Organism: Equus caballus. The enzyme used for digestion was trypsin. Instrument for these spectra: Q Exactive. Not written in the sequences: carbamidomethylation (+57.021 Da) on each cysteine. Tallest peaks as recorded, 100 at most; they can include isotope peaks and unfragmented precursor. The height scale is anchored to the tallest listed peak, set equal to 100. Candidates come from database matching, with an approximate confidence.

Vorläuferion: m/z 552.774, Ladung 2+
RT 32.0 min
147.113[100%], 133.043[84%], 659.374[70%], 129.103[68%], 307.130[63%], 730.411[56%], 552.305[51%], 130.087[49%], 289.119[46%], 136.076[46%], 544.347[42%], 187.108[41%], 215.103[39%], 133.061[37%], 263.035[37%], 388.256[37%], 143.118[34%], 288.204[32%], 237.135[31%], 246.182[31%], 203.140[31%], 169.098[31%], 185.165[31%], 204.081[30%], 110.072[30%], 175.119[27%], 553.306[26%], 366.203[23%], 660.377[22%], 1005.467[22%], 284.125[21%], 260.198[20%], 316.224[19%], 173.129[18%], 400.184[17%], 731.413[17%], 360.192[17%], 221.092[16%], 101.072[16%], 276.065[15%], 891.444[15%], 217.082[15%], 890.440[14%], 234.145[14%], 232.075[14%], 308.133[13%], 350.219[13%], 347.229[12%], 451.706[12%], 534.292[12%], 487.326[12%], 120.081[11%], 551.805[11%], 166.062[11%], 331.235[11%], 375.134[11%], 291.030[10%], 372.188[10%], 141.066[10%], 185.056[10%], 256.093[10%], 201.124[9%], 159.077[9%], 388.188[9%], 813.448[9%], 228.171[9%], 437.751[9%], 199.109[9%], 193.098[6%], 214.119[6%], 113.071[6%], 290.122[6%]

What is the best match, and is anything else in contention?
VDCAN[Deamidated]GVGALK (firm, 99%)

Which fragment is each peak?
147.113 [y1 +K] | 260.198 [y2 +L] | 331.235 [y3 +A] | 388.256 [y4 +G] | 487.326 [y5 +V] | 544.347 [y6 +G] | 659.374 [y7 +N[Deamidated]] | 730.411 [y8 +A] | 890.440 [y9 +C] | 1005.467 [y10 +D] | 215.103 [b2 +VD] | 375.134 [b3 +C] | 129.103 [y1-H2O] | 130.087 [y1-NH3] | 187.108 [a2] | 214.119 [internal GVG] | 133.043 [imm C(cam)] | 660.377 [y7 isotope] | 731.413 [y8 isotope] | 891.444 [y9 isotope]

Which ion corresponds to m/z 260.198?
At m/z 260.198: y2, corresponding to the last 2 residues (LK), charge 1+.

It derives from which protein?
Phosphoacetylglucosamine mutase (PGM3, A0A9L0T763), residues 238 to 248; it is shared, with other genes numbering 1.

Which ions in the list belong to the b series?
b2 and b3.

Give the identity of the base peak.
It is y1 at m/z 147.113: the last residue (K), charge 1+.